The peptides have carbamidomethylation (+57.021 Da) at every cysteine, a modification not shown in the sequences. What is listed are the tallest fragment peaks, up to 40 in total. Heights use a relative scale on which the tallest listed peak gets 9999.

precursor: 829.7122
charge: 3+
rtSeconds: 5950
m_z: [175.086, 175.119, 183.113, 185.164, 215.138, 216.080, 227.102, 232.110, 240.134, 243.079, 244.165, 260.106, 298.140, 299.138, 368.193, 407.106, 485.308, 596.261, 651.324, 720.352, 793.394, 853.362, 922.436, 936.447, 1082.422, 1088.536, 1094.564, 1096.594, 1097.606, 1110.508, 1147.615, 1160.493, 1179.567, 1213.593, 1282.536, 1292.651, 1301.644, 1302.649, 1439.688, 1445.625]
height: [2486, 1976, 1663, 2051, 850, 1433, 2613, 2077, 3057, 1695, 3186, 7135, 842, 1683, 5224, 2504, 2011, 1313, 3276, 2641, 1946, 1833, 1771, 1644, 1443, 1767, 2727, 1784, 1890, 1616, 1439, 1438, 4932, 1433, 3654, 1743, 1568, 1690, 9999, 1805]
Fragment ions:
y7: 793.39
y8: 922.44
y10: 1213.59
y12: 1439.69
y12++: 720.35
b2: 260.11
a2: 232.11
internal-CMD: 407.11
Interpretation: VCMDLNDTVPEYKETTEESVK, 90%
Molecular formula: C104H167N25O41S2
Monoisotopic mass: 2486.1193 Da
Precursor mass error: -1.8 ppm
Bond coverage: 5 of 20
Observed mass: 2486.115 Da
Residues the ladder does not order: V1-C2, M3-V9, P10-E11, Y12-K13, T15-K21

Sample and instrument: The sample was taken from Mus musculus. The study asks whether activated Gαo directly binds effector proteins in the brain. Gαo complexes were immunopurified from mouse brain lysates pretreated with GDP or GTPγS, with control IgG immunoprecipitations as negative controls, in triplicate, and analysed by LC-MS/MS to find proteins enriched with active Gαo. Sample details: material: whole brain lysate immunoprecipitate; treatment: anti-Gαo IP, GDP; dose: 100 µM nucleotide; extract: gel plug in-gel tryptic digest. Digest: trypsin. These spectra were measured on Q Exactive Plus.